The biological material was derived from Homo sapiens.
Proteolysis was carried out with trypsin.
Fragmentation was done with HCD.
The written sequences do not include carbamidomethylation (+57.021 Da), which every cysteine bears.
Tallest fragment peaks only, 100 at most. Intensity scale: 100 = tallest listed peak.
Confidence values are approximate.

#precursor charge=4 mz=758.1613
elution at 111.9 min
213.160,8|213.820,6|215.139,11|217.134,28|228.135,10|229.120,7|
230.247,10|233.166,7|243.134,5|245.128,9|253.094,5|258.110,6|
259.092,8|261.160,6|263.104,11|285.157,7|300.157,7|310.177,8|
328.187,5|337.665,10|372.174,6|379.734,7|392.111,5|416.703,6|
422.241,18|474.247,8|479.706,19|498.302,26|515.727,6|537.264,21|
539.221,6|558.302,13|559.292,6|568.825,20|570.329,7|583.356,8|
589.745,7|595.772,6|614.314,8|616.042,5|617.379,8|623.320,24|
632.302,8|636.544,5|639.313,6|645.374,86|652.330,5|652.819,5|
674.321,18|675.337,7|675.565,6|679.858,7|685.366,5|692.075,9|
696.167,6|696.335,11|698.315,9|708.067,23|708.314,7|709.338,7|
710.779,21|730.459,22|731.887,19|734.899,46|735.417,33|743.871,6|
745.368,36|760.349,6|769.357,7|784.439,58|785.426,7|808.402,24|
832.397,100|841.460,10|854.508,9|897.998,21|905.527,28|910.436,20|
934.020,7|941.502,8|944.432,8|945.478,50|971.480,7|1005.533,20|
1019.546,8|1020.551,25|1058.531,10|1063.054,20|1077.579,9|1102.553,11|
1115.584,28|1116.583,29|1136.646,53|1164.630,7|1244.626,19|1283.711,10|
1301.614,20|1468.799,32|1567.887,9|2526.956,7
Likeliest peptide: RDILFLFDGSANLVGQFPVVRDFLYK
Chance of being right: 99%
Formula: C144H217N35O37 | Intensity explained: 36% | Backbone bonds with an ion: 16 of 25 | Protein match: Collagen alpha-3(VI) chain (COL6A3, P12111) | Protein's organism: Homo sapiens | Residues the ladder does not order: R1-L4, S10-A11, G15-Q16, P18-V20, F23-L24, Y25-K26
Interpreted peaks:
ion	m/z
y2	310.177
y4	570.329
y5	685.366
y6	841.460
y9	1136.646
y9^2	568.825
y10	1283.711
y12	1468.799
y12^2	734.899
y13	1567.887
y13^2	784.439
y15^2	897.998
y18^2	1005.533
y19^2	1063.054
b4	498.302
b5	645.374
b6^2	379.734
b7	905.527
b8	1020.551
b9	1077.579
b12^2	675.337
b13^2	731.887
b21-17^2	1164.630
a5	617.379
int VGQ	285.157